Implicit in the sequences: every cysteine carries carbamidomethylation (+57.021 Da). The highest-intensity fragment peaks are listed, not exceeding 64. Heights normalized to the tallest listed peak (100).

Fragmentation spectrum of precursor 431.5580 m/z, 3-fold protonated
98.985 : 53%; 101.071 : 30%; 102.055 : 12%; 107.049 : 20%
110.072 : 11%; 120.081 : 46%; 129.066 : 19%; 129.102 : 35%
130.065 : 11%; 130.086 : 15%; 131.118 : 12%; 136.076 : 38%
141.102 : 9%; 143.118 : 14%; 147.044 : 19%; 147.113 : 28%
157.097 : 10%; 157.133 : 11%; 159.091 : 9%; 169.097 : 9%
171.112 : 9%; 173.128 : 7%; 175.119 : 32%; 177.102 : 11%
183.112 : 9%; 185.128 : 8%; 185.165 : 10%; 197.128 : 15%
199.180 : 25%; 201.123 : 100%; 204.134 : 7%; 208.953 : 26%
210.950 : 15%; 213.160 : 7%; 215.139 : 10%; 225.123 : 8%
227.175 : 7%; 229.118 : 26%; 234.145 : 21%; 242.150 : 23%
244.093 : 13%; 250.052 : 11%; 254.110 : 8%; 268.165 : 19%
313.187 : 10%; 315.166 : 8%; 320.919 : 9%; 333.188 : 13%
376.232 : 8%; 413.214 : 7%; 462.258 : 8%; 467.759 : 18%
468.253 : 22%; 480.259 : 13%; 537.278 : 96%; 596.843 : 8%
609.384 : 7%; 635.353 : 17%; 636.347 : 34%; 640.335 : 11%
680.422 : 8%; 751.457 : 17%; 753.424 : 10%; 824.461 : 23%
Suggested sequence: GADLSNVVGFASR
P(correct): 0.99
Molecular formula: C55H89N17O19 | Mass error: +0.1 ppm | Intensity explained: 27% | Bonds covered: 7 of 12 | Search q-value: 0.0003 | Measured neutral mass: 1291.652 Da
Peak labels:
m/z 101.071: a2
m/z 120.081: imm F
m/z 129.066: b2
m/z 175.119: y1
m/z 244.093: b3
m/z 313.187: internal-NVV
m/z 315.166: internal-LSN
m/z 333.188: y3
m/z 480.259: y4
m/z 537.278: y5
m/z 636.347: y6

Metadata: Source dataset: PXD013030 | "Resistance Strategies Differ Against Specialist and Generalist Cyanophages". Recorded for this sample: organism: Synechococcus; treatment: cyanophage infection. Proteins were cut into peptides with trypsin. Recorded with HCD fragmentation (instrument: Q Exactive).